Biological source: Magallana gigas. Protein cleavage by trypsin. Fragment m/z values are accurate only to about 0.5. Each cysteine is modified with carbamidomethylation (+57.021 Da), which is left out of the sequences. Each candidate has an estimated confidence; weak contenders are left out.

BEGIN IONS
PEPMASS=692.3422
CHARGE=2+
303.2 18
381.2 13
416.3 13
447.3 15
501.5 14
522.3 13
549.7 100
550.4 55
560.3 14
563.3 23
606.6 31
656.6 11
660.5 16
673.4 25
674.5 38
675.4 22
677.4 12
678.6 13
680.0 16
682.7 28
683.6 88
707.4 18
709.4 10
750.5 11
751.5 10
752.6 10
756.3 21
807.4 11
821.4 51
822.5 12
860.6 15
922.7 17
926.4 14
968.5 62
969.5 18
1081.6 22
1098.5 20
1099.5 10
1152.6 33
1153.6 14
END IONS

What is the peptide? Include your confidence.
1) ACALFNFLNGEK (99%)

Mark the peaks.
683.6 is precursor-18(2+) | 968.5 is y8 | 821.4 is y7 | 1152.6 is y10 | 563.3 is b5 | 1081.6 is y9 | 969.5 is y8 M+1 | 303.2 is b3 | 707.4 is y6 | 447.3 is y4 | 1153.6 is y10 M+1 | 560.3 is y5 | 416.3 is b4 | 677.4 is b6 | 822.5 is y7 M+1 | 807.4 is b7-17

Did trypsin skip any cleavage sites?
Zero missed sites.

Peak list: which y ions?
y4, y5, y6, y7, y8, y9 and y10.